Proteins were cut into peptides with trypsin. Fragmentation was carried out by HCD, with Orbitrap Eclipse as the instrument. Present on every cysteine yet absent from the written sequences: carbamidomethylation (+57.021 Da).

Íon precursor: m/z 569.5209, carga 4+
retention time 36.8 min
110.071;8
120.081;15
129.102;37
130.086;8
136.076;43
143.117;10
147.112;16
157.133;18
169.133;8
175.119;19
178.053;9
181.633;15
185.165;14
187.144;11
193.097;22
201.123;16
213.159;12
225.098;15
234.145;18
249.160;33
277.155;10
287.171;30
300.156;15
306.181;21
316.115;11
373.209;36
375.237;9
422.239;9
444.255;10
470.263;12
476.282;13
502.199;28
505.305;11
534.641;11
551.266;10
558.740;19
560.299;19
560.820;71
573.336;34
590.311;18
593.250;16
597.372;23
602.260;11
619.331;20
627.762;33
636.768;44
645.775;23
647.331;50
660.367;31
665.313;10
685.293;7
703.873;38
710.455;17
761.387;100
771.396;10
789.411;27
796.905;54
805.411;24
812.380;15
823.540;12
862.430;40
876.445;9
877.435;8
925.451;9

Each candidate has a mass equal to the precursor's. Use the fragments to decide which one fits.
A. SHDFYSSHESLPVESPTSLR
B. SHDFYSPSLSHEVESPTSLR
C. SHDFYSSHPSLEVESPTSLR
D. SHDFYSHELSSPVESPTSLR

D
The counts of b and y ions that match are 9 for A, 8 for B, 8 for C and 12 for D.

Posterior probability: 0.99
Annotated peaks: imm(H) 110.071, imm(F) 120.081, imm(Y) 136.076, y1 175.119, b2 225.098, y5 2+ 287.171, y3 375.237, y4 476.282, b8 2+ 502.199, b9 2+ 558.740, y5 573.336, b10-H2O 2+ 593.250, b10 2+ 602.260, b11-H2O 2+ 636.768, b11 2+ 645.775, y6 660.367, b12-H2O 2+ 685.293, y14-NH3 2+ 761.387, y7-H2O 771.396, y7 789.411